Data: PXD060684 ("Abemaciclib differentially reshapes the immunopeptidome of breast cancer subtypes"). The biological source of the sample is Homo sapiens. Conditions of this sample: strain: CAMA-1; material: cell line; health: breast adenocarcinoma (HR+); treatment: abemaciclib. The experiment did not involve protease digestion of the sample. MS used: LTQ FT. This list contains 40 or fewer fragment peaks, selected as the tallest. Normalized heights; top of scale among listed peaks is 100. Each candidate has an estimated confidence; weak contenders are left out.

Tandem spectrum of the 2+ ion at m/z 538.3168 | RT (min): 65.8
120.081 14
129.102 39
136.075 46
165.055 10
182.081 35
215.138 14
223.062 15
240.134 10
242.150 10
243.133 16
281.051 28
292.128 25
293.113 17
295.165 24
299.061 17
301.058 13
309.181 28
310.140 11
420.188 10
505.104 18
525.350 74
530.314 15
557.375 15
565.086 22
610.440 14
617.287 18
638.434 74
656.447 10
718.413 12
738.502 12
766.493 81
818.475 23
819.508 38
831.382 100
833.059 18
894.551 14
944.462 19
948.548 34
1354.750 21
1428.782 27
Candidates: {"RAALIIQQY": "99%"}
Calculated monoisotopic mass: 1074.6186 Da
Matched intensity: 40%
Bond coverage: 4 of 8
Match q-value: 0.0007
Stretches of unproven order: R1-I5
Peak labels:
182.081 y1
310.140 y2
525.350 b5
638.434 b6
766.493 b7
894.551 b8
292.128 y2-H2O
293.113 y2-NH3
420.188 y3-H2O
610.440 a6
738.502 a7
136.075 imm. Y
Probable co-eluting peptide: KEYVGIVRL (2+, m/z 538.83): y5 557.375, y6 656.447, y7 819.508, y8 948.548